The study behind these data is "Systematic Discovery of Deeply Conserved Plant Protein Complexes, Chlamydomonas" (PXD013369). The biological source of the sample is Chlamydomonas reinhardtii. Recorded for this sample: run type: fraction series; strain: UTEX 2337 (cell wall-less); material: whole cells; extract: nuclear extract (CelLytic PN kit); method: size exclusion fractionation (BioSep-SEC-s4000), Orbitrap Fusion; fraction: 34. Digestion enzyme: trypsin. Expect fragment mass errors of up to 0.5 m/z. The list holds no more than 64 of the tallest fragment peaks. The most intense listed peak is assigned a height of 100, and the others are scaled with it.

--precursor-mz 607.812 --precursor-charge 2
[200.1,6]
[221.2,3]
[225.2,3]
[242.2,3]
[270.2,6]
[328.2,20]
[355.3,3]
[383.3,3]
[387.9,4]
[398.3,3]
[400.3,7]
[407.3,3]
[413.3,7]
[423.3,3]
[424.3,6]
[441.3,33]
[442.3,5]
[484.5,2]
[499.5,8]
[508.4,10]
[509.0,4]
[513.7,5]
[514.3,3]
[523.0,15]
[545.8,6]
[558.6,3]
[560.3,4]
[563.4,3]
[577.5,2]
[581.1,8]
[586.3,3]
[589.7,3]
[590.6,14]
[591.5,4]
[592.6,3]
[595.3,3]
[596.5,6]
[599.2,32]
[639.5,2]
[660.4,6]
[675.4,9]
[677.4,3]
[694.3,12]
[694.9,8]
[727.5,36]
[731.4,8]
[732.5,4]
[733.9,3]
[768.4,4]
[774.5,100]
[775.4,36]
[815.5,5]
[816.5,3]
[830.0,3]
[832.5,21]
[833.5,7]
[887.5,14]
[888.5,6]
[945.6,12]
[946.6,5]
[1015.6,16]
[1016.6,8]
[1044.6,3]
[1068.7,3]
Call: AQQLPGGYGPAR
Probability: 0.99
Modifications: none | Chemical formula: C53H83N17O16 | Calculated mass: 1213.6204 Da | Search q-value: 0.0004 | Protein: Pherophorin domain-containing protein (CHLRE_06g263700v5, A0A2K3DMU5) | Protein positions: 180-191 | Taxon: Chlamydomonas reinhardtii
Peak annotations:
[200.1,6] (b2)
[221.2,3] (unknown)
[225.2,3] (unknown)
[242.2,3] (unknown)
[270.2,6] (unknown)
[328.2,20] (b3)
[355.3,3] (unknown)
[383.3,3] (y4-NH3)
[387.9,4] (y8 2+)
[398.3,3] (unknown)
[400.3,7] (y4)
[407.3,3] (unknown)
[413.3,7] (a4)
[423.3,3] (b4-H2O)
[424.3,6] (b4-NH3)
[441.3,33] (b4)
[442.3,5] (b4 M+1)
[484.5,2] (unknown)
[499.5,8] (unknown)
[508.4,10] (y10 2+)
[509.0,4] (unknown)
[513.7,5] (unknown)
[514.3,3] (unknown)
[523.0,15] (unknown)
[545.8,6] (unknown)
[558.6,3] (unknown)
[560.3,4] (unknown)
[563.4,3] (y5)
[577.5,2] (unknown)
[581.1,8] (unknown)
[586.3,3] (unknown)
[589.7,3] (unknown)
[590.6,14] (unknown)
[591.5,4] (unknown)
[592.6,3] (unknown)
[595.3,3] (b6)
[596.5,6] (unknown)
[599.2,32] (prec-H2O 2+)
[639.5,2] (unknown)
[660.4,6] (y7-NH3)
[675.4,9] (unknown)
[677.4,3] (y7)
[694.3,12] (unknown)
[694.9,8] (unknown)
[727.5,36] (unknown)
[731.4,8] (unknown)
[732.5,4] (unknown)
[733.9,3] (unknown)
[768.4,4] (unknown)
[774.5,100] (y8)
[775.4,36] (y8 M+1)
[815.5,5] (b8)
[816.5,3] (b8 M+1)
[830.0,3] (unknown)
[832.5,21] (unknown)
[833.5,7] (unknown)
[887.5,14] (y9)
[888.5,6] (y9 M+1)
[945.6,12] (unknown)
[946.6,5] (unknown)
[1015.6,16] (y10)
[1016.6,8] (y10 M+1)
[1044.6,3] (unknown)
[1068.7,3] (unknown)